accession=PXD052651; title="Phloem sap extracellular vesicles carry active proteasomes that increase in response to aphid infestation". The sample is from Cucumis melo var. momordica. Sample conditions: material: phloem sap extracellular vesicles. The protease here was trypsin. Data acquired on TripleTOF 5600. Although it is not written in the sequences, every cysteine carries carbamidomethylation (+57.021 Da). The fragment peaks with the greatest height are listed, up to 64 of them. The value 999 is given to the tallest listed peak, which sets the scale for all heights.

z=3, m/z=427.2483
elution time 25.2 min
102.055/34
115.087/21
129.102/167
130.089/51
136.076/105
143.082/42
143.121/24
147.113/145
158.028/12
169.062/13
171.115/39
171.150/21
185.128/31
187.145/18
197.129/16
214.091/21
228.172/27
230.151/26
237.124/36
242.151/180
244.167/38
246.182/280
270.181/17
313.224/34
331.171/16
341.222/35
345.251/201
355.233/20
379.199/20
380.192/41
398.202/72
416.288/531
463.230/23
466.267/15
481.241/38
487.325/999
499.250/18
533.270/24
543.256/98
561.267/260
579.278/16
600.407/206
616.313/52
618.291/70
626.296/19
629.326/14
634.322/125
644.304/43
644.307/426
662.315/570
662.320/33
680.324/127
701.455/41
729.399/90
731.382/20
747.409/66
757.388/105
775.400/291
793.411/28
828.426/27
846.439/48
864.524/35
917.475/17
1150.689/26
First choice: EGTKYTLAAVVK
Certainty: 0.99
Not ruled out: none close
PTMs: none
Monoisotopic mass: 1278.7184 Da
Error: +3.7 ppm
Matched intensity: 74%
Cleavages seen: 9 of 11
From protein: Cysteine proteinase inhibitor 1 (E5676_scaffold202G002010, A0A5A7SH83)
Precursor neutral mass: 1278.723 Da
Residues the ladder does not order: G2-K4
Peak identities: {"y5": 487.325, "b6-18": 662.315, "y4": 416.288, "b7-18": 775.400, "y2": 246.182, "b5-18": 561.267, "y6": 600.407, "y3": 345.251, "AAV internal": 242.151, "y1-18": 129.102, "y1": 147.113, "b6": 680.324, "imm(Y)": 136.076, "b4-18": 398.202, "b8-18": 846.439, "AA internal": 143.082, "y7": 701.455, "AV internal": 171.115, "y5^2": 244.167, "AAVV internal": 341.222, "y8": 864.524, "a1": 102.055, "LA internal": 185.128, "b7": 793.411, "y2-18": 228.172, "y11": 1150.689, "TK internal": 230.151, "AA-28 internal": 115.087, "LAAV internal": 355.233, "AVV internal": 270.181, "b9-18": 917.475, "b5": 579.278, "b2-18": 169.062}